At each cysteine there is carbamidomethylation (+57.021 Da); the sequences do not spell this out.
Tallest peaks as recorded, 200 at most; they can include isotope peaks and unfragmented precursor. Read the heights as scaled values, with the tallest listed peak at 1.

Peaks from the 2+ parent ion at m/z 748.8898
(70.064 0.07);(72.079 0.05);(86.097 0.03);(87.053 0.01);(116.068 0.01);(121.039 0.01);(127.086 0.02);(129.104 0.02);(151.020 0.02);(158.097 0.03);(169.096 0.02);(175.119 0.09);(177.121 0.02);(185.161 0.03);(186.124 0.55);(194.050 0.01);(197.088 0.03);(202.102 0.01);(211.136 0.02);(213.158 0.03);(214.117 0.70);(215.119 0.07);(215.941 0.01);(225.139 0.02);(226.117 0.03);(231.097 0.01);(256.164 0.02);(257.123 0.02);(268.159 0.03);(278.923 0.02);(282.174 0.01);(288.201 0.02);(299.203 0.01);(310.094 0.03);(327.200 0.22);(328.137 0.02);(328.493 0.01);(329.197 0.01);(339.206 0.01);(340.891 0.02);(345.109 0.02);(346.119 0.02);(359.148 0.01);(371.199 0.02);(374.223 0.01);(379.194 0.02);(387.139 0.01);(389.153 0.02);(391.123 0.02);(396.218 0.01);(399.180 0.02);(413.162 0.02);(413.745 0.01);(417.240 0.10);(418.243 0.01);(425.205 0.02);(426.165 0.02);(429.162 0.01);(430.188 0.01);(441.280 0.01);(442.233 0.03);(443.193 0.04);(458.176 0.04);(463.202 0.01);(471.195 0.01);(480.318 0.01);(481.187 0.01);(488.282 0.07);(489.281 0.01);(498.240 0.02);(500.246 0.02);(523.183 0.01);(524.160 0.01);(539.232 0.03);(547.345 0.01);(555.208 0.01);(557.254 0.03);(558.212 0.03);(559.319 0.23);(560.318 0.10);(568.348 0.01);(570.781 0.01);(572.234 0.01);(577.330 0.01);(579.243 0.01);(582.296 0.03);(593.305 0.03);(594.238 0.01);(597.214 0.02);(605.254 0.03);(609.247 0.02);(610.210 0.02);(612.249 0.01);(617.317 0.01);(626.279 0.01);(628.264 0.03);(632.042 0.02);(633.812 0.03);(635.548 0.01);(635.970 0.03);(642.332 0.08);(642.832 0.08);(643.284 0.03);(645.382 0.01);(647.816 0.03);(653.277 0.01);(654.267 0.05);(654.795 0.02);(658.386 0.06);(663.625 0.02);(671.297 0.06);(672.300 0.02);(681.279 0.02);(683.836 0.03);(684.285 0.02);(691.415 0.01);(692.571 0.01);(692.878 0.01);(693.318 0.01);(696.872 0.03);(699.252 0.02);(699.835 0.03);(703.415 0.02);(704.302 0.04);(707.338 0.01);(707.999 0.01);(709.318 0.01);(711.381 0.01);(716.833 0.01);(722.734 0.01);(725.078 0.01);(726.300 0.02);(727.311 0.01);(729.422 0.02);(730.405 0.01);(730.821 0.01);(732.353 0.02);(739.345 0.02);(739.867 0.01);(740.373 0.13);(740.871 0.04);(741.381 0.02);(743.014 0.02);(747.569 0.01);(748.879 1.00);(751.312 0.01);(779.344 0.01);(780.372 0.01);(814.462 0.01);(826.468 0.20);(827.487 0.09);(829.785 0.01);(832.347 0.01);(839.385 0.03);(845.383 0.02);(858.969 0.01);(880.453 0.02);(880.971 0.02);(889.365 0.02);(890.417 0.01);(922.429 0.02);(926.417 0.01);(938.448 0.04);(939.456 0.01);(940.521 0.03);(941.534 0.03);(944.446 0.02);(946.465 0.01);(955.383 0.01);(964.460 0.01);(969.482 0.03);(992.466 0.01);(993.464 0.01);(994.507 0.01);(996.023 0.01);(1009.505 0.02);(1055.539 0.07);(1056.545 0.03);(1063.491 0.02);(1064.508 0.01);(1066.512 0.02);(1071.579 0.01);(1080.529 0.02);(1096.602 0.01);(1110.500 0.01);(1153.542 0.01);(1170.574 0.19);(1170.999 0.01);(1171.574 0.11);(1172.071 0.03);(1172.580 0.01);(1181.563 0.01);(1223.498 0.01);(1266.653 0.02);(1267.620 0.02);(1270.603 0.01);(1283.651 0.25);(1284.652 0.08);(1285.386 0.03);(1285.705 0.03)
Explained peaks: [(175.12, "y1+ +R"), (288.20, "y2+ +L"), (417.24, "y3+ +E"), (488.28, "y4+ +A"), (559.32, "y5+ +A"), (658.39, "y6+ +V"), (729.42, "y7+ +A"), (826.47, "y8+ +P"), (413.75, "y8++"), (940.52, "y9+ +N"), (1055.54, "y10+ +D"), (1170.57, "y11+ +D"), (1283.65, "y12+ +I"), (642.33, "y12++"), (214.12, "b2+ +NV"), (327.20, "b3+ +I"), (442.23, "b4+ +D"), (557.25, "b5+ +D"), (671.30, "b6+ +N"), (839.39, "b8+ +PA"), (938.45, "b9+ +V"), (1009.51, "b10+ +A"), (1080.53, "b11+ +A"), (1153.54, "y11-NH3+"), (633.81, "y12-NH3++"), (197.09, "b2-NH3+"), (425.21, "b4-NH3+"), (653.28, "b6-H2O+"), (654.27, "b6-NH3+"), (751.31, "b7-NH3+"), (992.47, "b10-NH3+"), (1063.49, "b11-NH3+"), (87.05, "a1+"), (186.12, "a2+"), (299.20, "a3+"), (739.87, "precursor-H2O++"), (740.37, "precursor-NH3++"), (169.10, "internal PA"), (213.16, "internal VI"), (70.06, "immonium P"), (72.08, "immonium V"), (86.10, "immonium L/I"), (215.12, "b2+ M+1"), (418.24, "y3+ M+1"), (489.28, "y4+ M+1"), (560.32, "y5+ M+1"), (642.83, "y12++ M+1"), (672.30, "b6+ M+1"), (740.87, "precursor-NH3++ M+1"), (939.46, "b9+ M+1"), (993.46, "b10-NH3+ M+1"), (1056.55, "y10+ M+1"), (1171.57, "y11+ M+1"), (1172.58, "y11+ M+2"), (1284.65, "y12+ M+1")]
Shortlist:
* NVIDDNPAVAAELR, very high, 99%
Error: +1.3 ppm | Explained intensity: 54% | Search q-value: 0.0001 | Organism: Haloferax mediterranei | Order not fixed by the main ion series: N1-V2

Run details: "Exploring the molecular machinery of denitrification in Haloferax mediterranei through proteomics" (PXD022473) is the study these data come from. Taxon: Haloferax mediterranei ATCC 33500. The digesting enzyme was trypsin. Which fragmentation method? CID.